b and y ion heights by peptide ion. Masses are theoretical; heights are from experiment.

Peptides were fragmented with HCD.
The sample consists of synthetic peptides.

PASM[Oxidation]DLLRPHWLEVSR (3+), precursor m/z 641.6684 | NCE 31
169.0972|62% b2
175.1190|17% y1
256.1292|16% b3
361.2194|12% y3
403.1646|4% b4
450.7340|3% b8(2+)
490.2620|11% y4
518.1915|6% b5
567.7899|6% b10(2+)
590.3227|21% y9(2+)
603.3461|22% y5
646.8647|25% y10(2+)
703.4068|52% y11(2+)
760.9202|46% y12(2+)
789.4254|21% y6
834.4379|19% y13(2+)
877.9540|100% y14(2+)
913.4725|90% y15(2+)
1023.5370|24% y8

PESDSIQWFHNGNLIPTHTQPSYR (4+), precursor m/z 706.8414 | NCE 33
175.1190|12% y1
227.1026|84% b2
261.6372|1% y4(2+)
314.1347|19% b3
338.1823|2% y2
376.1903|1% y6(2+)
425.2143|2% y3
429.1616|25% b4
444.7198|41% y7(2+)
495.2436|8% y8(2+)
516.1936|11% b5
522.2671|61% y4
543.7700|87% y9(2+)
578.9605|8% y15(3+)
600.3120|7% y10(2+)
614.2751|5% b10(2+)
627.9833|3% y16(3+)
629.2777|6% b6
650.3256|24% y5
671.2966|4% b11(2+)
690.0098|2% y17(3+)
691.9974|1% b18(3+)
699.8073|3% b12(2+)
713.8755|1% y12(2+)
725.6800|2% b19(3+)
732.6960|2% y18(3+)
742.3862|4% y13(2+)
751.3734|48% y6
756.8287|27% b13(2+)
757.3363|32% b7
770.3906|2% y19(3+)
799.4013|18% y20(3+)
813.3708|14% b14(2+)
837.7437|2% y21(3+)
866.7543|7% y22(3+)
867.9371|13% y15(2+)
869.9128|3% b15(2+)
888.4323|14% y7
909.7685|3% y23(3+)
941.4714|6% y16(2+)
943.4156|4% b8
989.4799|11% y8
1034.5110|5% y17(2+)
1086.5327|100% y9
1098.5403|3% y18(2+)
1198.5984|2% y20(2+)
1199.6167|5% y10
1398.6073|1% b12
1483.7653|1% y13

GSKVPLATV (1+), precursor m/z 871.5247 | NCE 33
118.0863|1% y1
145.0608|1% b2
219.1339|6% y2
273.1557|25% b3
290.1711|10% y3
372.2242|71% b4
403.2551|3% y4
469.2769|4% b5
500.3079|100% y5
582.3610|6% b6
599.3763|7% y6
653.3981|11% b7
727.4713|1% y7
754.4457|5% b8

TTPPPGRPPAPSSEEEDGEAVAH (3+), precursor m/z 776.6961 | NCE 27
156.0768|26% y1
203.1026|11% b2
227.1139|16% y2
326.1823|3% y3
397.2082|4% b4
397.2194|4% y4
583.2834|7% y6
678.7811|3% y13(2+)
698.3104|3% y7
811.3525|2% y16(2+)
827.3530|1% y8
889.4030|4% y17(2+)
901.9132|8% b18(2+)
917.9138|7% y18(2+)
956.3956|1% y9
966.4345|100% b19(2+)
966.4401|100% y19(2+)
1014.9665|76% y20(2+)
1063.4929|58% y21(2+)
1172.4702|1% y11

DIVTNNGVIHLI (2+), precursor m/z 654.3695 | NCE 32
132.1019|3% y1
229.1183|100% b2
245.1860|6% y2
328.1867|20% b3
382.2449|44% y3
429.2344|9% b4
440.2560|2% y8(2+)
490.7798|5% y9(2+)
495.3289|22% y4
540.3140|3% y10(2+)
594.3973|4% y5
651.4188|17% y6
765.4617|14% y7
879.5047|31% y8
980.5524|63% y9
1063.5531|2% b10
1079.6207|26% y10

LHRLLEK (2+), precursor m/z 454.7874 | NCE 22
147.1128|69% y1
251.1503|31% b2
276.1554|29% y2
381.7347|50% b6(2+)
389.2395|15% y3
398.2454|97% y6(2+)
407.2514|5% b3
502.3235|5% y4
520.3354|4% b4
633.4195|41% b5
658.4246|38% y5
762.4621|100% b6
795.4835|4% y6

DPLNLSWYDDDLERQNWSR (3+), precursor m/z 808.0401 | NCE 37
175.1190|40% y1
213.0870|64% b2
262.1510|15% y2
326.1711|36% b3
423.7201|22% y6(2+)
440.2140|30% b4
448.2303|11% y3
488.2414|4% y7(2+)
544.7834|100% y8(2+)
553.2980|11% b5
562.2732|14% y4
602.2969|83% y9(2+)
659.8104|74% y10(2+)
690.3318|23% y5
717.3239|16% y11(2+)
798.8555|29% y12(2+)
846.4329|7% y6
891.8951|28% y13(2+)
935.4112|56% y14(2+)
975.4755|1% y7
991.9532|28% y15(2+)
1048.9746|28% y16(2+)
1088.5596|4% y8
1105.5167|9% y17(2+)
1203.5865|2% y9
1318.6134|1% y10
1433.6404|1% y11

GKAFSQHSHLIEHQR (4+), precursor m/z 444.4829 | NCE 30
175.1190|6% y1
186.1237|26% b2
220.6219|8% y3(2+)
257.1608|6% b3
285.1432|3% y4(2+)
303.1775|13% y2
327.4948|1% b9(3+)
340.5175|2% y8(3+)
341.6852|7% y5(2+)
365.1894|2% b10(3+)
378.6930|3% b7(2+)
386.2039|7% y9(3+)
398.2272|8% y6(2+)
404.2292|2% b4
422.2090|2% b8(2+)
428.8900|2% y10(3+)
440.2365|62% y3
445.8983|3% b12(3+)
457.9007|20% y11(3+)
466.7567|12% y7(2+)
490.7385|12% b9(2+)
491.5846|1% b13(3+)
506.9235|45% y12(3+)
510.2727|23% y8(2+)
530.6025|100% y13(3+)
534.2708|3% b14(3+)
547.2805|15% b10(2+)
569.2791|35% y4
578.8021|24% y9(2+)
603.8226|1% b11(2+)
619.3198|2% b6
642.8314|5% y10(2+)
668.3439|4% b12(2+)
682.3631|19% y5
686.3475|55% y11(2+)
756.3787|2% b7
759.8817|6% y12(2+)
795.4471|5% y6
932.5061|3% y7
1019.5381|2% y8